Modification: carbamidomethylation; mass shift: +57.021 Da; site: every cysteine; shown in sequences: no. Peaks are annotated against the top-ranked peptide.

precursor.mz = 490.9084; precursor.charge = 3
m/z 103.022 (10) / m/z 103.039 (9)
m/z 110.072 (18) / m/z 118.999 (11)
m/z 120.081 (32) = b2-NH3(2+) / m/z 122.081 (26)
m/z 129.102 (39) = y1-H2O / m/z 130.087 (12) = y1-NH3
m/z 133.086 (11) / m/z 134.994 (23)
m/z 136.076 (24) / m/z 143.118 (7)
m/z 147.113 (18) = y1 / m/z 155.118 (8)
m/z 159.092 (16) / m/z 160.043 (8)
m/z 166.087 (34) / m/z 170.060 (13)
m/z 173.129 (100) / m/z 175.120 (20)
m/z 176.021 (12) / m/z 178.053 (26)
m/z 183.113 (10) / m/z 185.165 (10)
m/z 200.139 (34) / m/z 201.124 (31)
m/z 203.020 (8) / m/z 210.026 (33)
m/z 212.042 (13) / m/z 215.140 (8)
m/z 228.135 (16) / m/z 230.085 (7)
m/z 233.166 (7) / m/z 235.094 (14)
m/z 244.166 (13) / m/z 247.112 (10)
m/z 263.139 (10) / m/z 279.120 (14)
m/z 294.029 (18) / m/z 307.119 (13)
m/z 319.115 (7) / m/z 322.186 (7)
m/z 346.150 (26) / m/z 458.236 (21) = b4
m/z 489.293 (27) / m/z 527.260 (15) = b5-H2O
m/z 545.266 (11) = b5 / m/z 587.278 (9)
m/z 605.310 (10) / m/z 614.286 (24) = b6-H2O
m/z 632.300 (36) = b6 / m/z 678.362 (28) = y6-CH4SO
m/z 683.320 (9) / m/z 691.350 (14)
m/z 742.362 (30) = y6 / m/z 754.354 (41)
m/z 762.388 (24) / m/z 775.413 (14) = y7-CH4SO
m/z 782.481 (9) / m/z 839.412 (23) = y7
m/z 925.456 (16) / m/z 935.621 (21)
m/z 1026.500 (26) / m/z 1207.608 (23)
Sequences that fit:
#1 RVSDSSPPFM[+15.9949]FGK (high)
Formula: C65H99N17O20S
Calculated mass: 1469.6973 Da
Error: +4.1 ppm
Matched intensity: 25%
Neutral mass: 1469.703 Da

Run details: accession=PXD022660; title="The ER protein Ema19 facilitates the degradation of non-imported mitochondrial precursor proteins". Species in the dataset: Chlamydomonas reinhardtii and Saccharomyces cerevisiae. Sample details: material: cell lysate; medium: full medium with 2% glucose; extract: GFP-Trap co-immunoprecipitation, on-bead tryptic digest. Peptides were produced with trypsin as the protease. The mass spectrometer was Q Exactive HF. Multiply charged fragments may be listed at their singly charged m/z, since the data were charge-deconvoluted.